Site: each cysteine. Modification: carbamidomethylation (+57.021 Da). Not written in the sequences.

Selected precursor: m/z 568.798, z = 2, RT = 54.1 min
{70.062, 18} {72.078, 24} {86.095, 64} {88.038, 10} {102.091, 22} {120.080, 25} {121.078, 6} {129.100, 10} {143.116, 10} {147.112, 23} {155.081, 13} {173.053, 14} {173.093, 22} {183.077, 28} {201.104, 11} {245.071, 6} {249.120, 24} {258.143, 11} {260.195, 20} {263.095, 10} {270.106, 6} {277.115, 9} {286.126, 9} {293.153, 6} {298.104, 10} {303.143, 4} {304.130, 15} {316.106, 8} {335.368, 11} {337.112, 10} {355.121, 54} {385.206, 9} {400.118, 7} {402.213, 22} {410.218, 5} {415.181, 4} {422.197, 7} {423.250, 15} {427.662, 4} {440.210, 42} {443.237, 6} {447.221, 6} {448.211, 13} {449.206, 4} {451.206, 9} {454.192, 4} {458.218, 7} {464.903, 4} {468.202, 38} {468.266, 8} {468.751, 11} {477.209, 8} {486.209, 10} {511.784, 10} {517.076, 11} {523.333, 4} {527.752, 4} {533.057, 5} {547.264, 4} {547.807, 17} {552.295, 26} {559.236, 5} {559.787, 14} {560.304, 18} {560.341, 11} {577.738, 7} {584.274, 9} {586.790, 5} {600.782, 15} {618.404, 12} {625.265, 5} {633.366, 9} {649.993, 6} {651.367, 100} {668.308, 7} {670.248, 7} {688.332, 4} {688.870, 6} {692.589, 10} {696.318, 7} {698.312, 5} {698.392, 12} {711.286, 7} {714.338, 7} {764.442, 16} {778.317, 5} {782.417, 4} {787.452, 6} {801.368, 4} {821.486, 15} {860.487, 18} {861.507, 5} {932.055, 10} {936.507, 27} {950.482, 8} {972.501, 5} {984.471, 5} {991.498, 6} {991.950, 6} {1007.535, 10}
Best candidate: EADGIVEYLK
Match confidence: 0.99
Lower-ranked matches: none in contention
Molecular formula: C51H81N11O18 | Theoretical neutral mass: 1135.5761 Da | Matched intensity: 48% | Bonds covered: 9 of 9 | Measured neutral mass: 1135.581 Da
Peak identities:
  651.37 y5
  86.10 immonium L/I
  355.12 b4-H2O
  468.20 b5-H2O
  183.08 b2-H2O
  936.51 y8
  552.30 y4
  72.08 immonium V
  147.11 y1
  173.09 a2
  260.20 y2
  764.44 y6
  821.49 y7
  423.25 y3
  559.79 parent-H2O(2+)
  173.05 DG internal
  468.75 y8(2+)
  129.10 y1-H2O
  1007.54 y9
  298.10 b3-H2O
  88.04 immonium D
  486.21 b5
  385.21 DGIV internal
  633.37 y5-H2O
  316.11 b3
  458.22 a5
  696.32 b7-H2O
  714.34 b7

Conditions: Species sampled: Morus alba. Sample details: material: suspension culture cells; extract: total protein, phenol extraction, tryptic digest. The enzyme used for digestion was trypsin. Spectra were acquired by CID fragmentation; the instrument was 6550 iFunnel Q-TOF LC/MS.